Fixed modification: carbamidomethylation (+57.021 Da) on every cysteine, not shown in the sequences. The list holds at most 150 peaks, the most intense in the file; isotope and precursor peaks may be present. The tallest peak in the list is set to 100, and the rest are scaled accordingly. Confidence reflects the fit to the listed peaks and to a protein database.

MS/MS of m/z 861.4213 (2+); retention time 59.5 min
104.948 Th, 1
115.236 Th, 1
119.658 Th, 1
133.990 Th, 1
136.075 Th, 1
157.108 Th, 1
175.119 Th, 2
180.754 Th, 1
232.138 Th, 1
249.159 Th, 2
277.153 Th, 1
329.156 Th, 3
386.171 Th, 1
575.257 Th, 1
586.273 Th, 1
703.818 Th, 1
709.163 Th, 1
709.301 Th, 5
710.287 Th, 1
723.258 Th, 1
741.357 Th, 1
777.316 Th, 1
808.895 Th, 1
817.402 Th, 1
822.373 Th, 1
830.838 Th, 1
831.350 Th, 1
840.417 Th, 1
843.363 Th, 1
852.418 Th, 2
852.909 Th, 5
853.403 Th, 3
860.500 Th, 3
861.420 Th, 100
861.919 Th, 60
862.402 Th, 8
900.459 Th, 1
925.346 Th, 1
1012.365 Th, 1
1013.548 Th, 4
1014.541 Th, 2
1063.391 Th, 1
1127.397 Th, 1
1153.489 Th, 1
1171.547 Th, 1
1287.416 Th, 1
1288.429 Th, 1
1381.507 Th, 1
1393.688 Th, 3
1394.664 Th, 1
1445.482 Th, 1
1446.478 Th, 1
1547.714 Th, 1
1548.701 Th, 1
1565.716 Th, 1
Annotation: y1 +R at 175.12; y8 at 900.46; y9 +L at 1013.55; y13 at 1393.69; y15 +GD at 1565.72; b3 +RGD at 329.16; b4 +G at 386.17; b7 +HAD at 709.30; b8 +L at 822.37; b11 +SYV at 1171.55; b11 2+ at 586.27; b15 at 1547.71; y1-H2O at 157.11; parent-H2O 2+ at 852.42; parent-NH3 2+ at 852.91; parent 2+ at 861.42; imm(Y) at 136.08; parent 2+ 13C at 861.92
Top candidate: RGDGHADLSYVYAAAR - 0.90
Mods: none | Elemental formula: C74H112N24O24 | Intensity explained: 85% | Bond coverage: 7 of 15 | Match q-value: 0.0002 | Precursor neutral mass: 1720.828 Da | Stretches of unproven order: G2-D3, H5-D7, S9-V11, Y12-A15

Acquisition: Digestion: trypsin. Instrument used: Orbitrap Exploris 480. Fragmentation used: HCD.